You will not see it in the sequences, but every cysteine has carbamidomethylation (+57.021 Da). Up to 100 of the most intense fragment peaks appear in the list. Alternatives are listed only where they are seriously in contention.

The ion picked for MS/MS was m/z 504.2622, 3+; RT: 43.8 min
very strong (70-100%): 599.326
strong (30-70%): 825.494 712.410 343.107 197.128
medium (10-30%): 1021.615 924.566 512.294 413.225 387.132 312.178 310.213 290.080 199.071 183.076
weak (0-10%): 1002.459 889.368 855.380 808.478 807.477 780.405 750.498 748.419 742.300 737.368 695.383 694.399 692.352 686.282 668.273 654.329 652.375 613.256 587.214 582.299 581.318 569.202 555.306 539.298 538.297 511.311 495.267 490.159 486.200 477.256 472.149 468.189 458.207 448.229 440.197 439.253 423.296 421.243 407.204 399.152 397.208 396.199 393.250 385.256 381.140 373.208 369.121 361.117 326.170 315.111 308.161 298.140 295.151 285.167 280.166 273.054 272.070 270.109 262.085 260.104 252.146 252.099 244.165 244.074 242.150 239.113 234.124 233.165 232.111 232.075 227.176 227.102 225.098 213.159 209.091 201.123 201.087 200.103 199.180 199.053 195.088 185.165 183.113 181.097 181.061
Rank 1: EACEPVLLSVTHR (99%)
PTMs: only the fixed ones; Molecular formula: C64H107N19O21S; Theoretical neutral mass: 1509.7610 Da; Precursor error: +2.5 ppm; Share of listed intensity explained: 76%; Protein: Uncharacterized protein (LMXM_25_0600, E9AXD7); Precursor neutral mass: 1509.765 Da
Identified fragments: 312.178 = y2 +HR, 413.225 = y3 +T, 512.294 = y4 +V, 599.326 = y5 +S, 712.410 = y6 +L, 825.494 = y7 +L, 924.566 = y8 +V, 1021.615 = y9 +P, 511.311 = y9++, 201.087 = b2 +EA, 361.117 = b3 +C, 490.159 = b4 +E, 587.214 = b5 +P, 686.282 = b6 +V, 295.151 = y2-NH3, 396.199 = y3-NH3, 495.267 = y4-NH3, 581.318 = y5-H2O, 582.299 = y5-NH3, 694.399 = y6-H2O, 695.383 = y6-NH3, 807.477 = y7-H2O, 183.076 = b2-H2O, 343.107 = b3-H2O, 472.149 = b4-H2O, 569.202 = b5-H2O, 668.273 = b6-H2O, 183.113 = int. LS-H2O, 185.165 = int. VL-CO, 197.128 = int. PV, 199.180 = int. LL-CO, 201.123 = int. LS, 209.091 = int. EP-H2O, 213.159 = int. VL, 227.102 = int. EP, 227.176 = int. LL, 232.075 = int. AC, 239.113 = int. TH, 262.085 = int. CE-CO, 272.070 = int. CE-H2O, 290.080 = int. CE, 308.161 = int. EPV-H2O, 310.213 = int. PVL, 326.170 = int. EPV, 369.121 = int. CEP-H2O, 387.132 = int. CEP, 423.296 = int. PVLL, 439.253 = int. EPVL, 486.200 = int. CEPV

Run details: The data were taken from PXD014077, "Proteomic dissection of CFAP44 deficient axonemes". The material is from Leishmania mexicana MHOM/GT/2001/U1103. Sample conditions: strain: MHOM/GT/2001/U1103 Cas9 T7; material: flagellar skeletons (axonemes) of promastigotes; genotype: parental (Cas9 T7); extract: detergent- and salt-insoluble flagellar skeleton fraction. The peptides result from digestion with trypsin. Note that the data were acquired on Q Exactive with HCD fragmentation.